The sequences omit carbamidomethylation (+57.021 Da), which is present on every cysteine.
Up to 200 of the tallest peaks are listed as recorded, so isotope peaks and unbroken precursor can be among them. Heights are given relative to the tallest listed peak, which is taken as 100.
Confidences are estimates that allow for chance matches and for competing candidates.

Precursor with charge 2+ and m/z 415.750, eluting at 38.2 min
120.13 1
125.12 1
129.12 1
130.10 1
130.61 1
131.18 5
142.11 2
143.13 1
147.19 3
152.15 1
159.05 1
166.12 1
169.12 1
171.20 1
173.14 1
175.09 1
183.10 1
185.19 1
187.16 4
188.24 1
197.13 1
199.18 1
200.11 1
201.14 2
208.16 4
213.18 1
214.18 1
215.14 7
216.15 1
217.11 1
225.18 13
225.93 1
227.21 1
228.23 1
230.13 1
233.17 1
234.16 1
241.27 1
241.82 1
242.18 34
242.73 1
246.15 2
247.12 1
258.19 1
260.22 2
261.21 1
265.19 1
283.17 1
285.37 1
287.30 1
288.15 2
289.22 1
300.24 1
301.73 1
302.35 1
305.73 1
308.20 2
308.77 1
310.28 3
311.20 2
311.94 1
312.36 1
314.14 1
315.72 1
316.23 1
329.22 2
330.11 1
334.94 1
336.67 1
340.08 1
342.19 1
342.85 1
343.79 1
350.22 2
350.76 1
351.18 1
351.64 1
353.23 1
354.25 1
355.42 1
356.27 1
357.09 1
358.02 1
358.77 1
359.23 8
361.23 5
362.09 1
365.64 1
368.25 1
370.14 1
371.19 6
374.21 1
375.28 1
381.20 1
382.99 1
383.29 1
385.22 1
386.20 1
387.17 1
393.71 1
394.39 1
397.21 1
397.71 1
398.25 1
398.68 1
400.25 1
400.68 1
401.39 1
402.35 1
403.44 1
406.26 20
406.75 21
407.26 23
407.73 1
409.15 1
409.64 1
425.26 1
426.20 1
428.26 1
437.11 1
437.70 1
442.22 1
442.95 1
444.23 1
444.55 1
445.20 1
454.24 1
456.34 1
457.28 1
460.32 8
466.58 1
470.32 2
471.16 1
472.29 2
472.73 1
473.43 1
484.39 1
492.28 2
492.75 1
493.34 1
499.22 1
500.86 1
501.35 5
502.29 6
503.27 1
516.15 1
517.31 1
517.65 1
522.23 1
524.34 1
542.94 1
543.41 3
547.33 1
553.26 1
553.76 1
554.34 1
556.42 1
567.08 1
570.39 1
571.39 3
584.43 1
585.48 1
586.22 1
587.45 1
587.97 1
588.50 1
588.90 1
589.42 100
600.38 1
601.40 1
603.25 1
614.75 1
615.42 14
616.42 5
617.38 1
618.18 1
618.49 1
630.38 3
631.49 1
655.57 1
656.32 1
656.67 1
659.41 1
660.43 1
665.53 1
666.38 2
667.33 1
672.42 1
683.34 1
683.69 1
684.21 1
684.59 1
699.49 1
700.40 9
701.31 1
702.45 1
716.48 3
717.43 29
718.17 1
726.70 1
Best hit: IQEVTLK
How sure: 99%
Modifications: none; Monoisotopic mass: 829.4909 Da; Matched intensity: 54%; Cleavages seen: 6 of 6; Source protein: Uncharacterized protein (AB1Y20_002362, A0AB34JAW7); Position in protein: 88-94; Taxon: Prymnesium parvum; Neutral mass: 829.485 Da
Identified fragments:
y1 +K 147.19
y2 +L 260.22
y3 +T 361.23
y4 +V 460.32
y5 +E 589.42
y6 +Q 717.43
y6++ 359.23
b2 +IQ 242.18
b3 +E 371.19
b4 +V 470.32
y6-NH3 700.40
b2-NH3 225.18
a5 543.41
precursor-H2O++ 406.75
y3 isotope 362.09
b4 isotope 471.16
y6-NH3 isotope 701.31

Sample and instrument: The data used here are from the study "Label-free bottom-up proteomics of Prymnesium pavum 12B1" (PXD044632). The sample material stems from Prymnesium parvum. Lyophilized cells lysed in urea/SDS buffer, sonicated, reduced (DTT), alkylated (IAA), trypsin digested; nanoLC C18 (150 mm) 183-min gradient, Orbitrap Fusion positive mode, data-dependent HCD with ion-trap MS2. The sample: strain: 12B1; material: lyophilized cell pellet; extract: tryptic peptides (urea/SDS lysate). Digestion was done with trypsin. Instrument and fragmentation method: Orbitrap Fusion, CID. The fragment scans are low resolution (about ±0.5 m/z).